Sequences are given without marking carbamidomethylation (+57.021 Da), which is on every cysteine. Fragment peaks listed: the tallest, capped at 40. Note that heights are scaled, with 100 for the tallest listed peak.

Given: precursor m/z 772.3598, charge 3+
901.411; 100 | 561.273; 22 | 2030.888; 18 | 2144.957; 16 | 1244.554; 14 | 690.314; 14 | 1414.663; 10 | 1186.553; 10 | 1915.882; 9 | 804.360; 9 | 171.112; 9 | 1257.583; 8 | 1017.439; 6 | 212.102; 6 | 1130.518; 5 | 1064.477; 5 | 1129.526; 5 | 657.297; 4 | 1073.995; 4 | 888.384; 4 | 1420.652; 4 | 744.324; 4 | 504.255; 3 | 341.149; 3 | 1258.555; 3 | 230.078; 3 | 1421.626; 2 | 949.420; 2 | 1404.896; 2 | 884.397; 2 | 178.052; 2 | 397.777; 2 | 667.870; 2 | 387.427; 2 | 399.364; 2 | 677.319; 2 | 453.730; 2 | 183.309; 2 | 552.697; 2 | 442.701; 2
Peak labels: 171.112 [b2]; 212.102 [internal PN]; 230.078 [internal ND]; 442.701 [y9-NH3²⁺]; 504.255 [y5]; 561.273 [y6]; 690.314 [y7]; 804.360 [y8]; 884.397 [y9-NH3]; 901.411 [y9]; 1064.477 [y21-NH3²⁺]; 1129.526 [y11]; 1186.553 [b12]; 1257.583 [y13]; 1414.663 [b14]; 1420.652 [y14]; 1915.882 [y19]; 2030.888 [y20]; 2144.957 [y21]
Proposed sequence: AVNDGTISHYGAIDPNEGGNTGR
P(correct): 0.99
Modified residues: none
Molecular formula: C95H147N31O37
Mass error: +0.1 ppm
Backbone bonds with an ion: 11 of 22
Protein match: TonB-dependent receptor (Fjoh_3901, A5FD15)
Location: 314-336
Species: Flavobacterium johnsoniae
Neutral mass: 2314.058 Da
Order not shown by the fragments: A1-V2, G5-H9, G11-A12, I13-D14, G19-R23

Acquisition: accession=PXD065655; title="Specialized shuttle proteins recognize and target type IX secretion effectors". Species of origin: Flavobacterium johnsoniae. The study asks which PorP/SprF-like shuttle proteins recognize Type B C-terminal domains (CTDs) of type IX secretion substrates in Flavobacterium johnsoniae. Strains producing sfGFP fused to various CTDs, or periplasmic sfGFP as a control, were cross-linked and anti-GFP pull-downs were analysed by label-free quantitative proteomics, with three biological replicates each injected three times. Digestion protease: trypsin. Instrument of acquisition: Q Exactive Plus. Fragment peaks have been charge-reduced to 1+ wherever their charge could be determined.